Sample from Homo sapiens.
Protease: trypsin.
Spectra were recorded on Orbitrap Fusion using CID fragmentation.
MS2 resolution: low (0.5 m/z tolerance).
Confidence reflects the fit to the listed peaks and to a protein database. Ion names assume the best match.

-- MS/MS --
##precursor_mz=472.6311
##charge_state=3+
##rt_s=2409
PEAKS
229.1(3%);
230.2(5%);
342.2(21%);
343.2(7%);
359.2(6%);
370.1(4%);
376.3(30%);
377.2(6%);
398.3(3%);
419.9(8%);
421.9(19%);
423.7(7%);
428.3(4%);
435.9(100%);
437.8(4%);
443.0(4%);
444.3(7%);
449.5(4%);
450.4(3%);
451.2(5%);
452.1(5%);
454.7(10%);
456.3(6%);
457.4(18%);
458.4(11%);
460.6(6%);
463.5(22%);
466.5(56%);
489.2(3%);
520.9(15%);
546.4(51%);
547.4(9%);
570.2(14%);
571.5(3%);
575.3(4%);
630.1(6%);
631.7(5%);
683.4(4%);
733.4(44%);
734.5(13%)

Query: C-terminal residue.
Lysine, i.e. K.

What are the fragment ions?
ion	m/z
y1	376.3
y3	546.4
y4	683.4
y4(2+)	342.2
b3	570.2
b4	733.4
b5(2+)	435.9
b7(2+)	520.9
b2 or y2-18	457.4
p-18(3+)	466.5
y1 isotope	377.2
y3 isotope	547.4
b4 isotope	734.5

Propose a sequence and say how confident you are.
(tmt)-NIIYHAVK(tmt), fairly confident or (tmt)-NILYHAVK(tmt), doubtful

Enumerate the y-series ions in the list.
y1, y3 and y4.

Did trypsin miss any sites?
None present.

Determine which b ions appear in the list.
b3, b4, b5 and b7.

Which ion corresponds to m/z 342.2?
At m/z 342.2: y4(2+), corresponding to the last 4 residues (HAVK), charge 2+.